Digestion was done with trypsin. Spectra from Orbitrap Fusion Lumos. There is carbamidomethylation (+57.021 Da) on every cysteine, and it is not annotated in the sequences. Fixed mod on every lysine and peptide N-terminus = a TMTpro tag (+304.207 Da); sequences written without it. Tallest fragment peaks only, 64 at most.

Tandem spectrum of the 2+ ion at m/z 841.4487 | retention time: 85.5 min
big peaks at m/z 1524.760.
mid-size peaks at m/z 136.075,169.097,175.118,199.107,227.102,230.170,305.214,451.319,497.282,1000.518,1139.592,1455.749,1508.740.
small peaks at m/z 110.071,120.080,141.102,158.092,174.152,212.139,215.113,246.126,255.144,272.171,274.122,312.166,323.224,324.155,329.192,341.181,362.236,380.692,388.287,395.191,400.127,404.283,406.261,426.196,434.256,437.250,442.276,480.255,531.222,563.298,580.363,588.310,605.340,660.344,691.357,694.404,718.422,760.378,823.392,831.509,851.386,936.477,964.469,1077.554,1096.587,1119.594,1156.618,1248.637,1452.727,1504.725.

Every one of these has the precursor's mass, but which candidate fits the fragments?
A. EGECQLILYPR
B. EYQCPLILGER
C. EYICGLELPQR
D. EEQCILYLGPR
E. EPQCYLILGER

It is D, EEQCILYLGPR.

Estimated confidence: 99%
Peak assignments: 305.214 is whole tag, 175.118 is y1, 136.075 is immonium Y, 851.386 is b4, 1119.594 is y9, 1248.637 is y10, 964.469 is b5, 434.256 is b1, 312.166 is y3-NH3, 605.340 is y5, 255.144 is y2-NH3, 329.192 is y3, 691.357 is b3, 442.276 is y4, 718.422 is y6, 1077.554 is b6, 823.392 is a4, 563.298 is b2, 272.171 is y2, 406.261 is a1, 831.509 is y7, 531.222 is int(EQCI), 588.310 is y5-NH3, 158.092 is y1-NH3, 936.477 is a5